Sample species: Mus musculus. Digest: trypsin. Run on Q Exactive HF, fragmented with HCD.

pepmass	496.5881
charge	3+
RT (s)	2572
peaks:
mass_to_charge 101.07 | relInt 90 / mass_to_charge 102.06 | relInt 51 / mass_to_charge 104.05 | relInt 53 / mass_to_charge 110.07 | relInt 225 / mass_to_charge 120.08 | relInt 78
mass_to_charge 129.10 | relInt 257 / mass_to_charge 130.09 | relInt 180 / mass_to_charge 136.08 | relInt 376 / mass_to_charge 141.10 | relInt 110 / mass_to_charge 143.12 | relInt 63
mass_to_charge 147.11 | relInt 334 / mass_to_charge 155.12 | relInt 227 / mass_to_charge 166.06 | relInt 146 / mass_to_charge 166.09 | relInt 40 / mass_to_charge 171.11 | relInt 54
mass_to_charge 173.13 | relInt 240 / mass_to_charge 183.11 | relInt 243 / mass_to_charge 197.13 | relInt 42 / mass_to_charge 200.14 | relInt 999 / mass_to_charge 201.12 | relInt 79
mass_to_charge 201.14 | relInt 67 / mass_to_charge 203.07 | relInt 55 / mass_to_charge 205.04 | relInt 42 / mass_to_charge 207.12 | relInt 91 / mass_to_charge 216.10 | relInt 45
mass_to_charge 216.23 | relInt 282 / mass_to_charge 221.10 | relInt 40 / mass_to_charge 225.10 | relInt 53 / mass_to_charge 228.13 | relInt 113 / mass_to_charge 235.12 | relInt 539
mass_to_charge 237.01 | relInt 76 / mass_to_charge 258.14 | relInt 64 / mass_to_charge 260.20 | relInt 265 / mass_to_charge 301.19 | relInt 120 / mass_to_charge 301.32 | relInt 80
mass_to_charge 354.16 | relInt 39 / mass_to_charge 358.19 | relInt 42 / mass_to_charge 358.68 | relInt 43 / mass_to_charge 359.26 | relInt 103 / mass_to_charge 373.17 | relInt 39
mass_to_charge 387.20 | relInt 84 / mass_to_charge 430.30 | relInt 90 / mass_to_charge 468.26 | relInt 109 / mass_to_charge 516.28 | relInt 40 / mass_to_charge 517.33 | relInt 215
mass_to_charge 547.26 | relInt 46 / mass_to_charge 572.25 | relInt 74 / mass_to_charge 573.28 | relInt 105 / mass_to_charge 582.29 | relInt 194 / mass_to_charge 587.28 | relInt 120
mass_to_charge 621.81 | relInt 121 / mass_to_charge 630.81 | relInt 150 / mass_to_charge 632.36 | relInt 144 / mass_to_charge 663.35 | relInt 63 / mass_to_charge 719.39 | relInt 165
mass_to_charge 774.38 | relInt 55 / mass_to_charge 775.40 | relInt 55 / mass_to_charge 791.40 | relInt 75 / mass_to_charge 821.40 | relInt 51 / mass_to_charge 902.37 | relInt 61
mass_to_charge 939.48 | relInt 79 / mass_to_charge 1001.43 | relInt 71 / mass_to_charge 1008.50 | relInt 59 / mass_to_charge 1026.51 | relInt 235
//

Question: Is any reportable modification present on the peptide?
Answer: None.

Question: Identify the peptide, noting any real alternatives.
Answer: {"NLPHSGYSDSAVLK": "99%"}

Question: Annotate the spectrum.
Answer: 147.11 = y(1) | 260.20 = y(2) | 359.26 = y(3) | 430.30 = y(4) | 517.33 = y(5) | 632.36 = y(6) | 719.39 = y(7) | 939.48 = y(9) | 1026.51 = y(10) | 582.29 = y(11)^2 | 630.81 = y(12)^2 | 228.13 = b(2) | 129.10 = y(1)-H2O | 130.09 = y(1)-NH3 | 1008.50 = y(10)-H2O | 573.28 = y(11)-H2O^2 | 621.81 = y(12)-H2O^2 | 200.14 = a(2) | 143.12 = internal-AV-CO | 171.11 = internal-AV | 203.07 = internal-SD | 207.12 = internal-PH-CO | 225.10 = internal-HS | 235.12 = internal-PH | 258.14 = internal-SAV | 373.17 = internal-DSAV | 110.07 = H immonium | 136.08 = Y immonium

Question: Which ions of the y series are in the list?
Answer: y1, y2, y3, y4, y5, y6, y7, y9, y10, y11 and y12.

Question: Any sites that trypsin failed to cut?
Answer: No site was missed.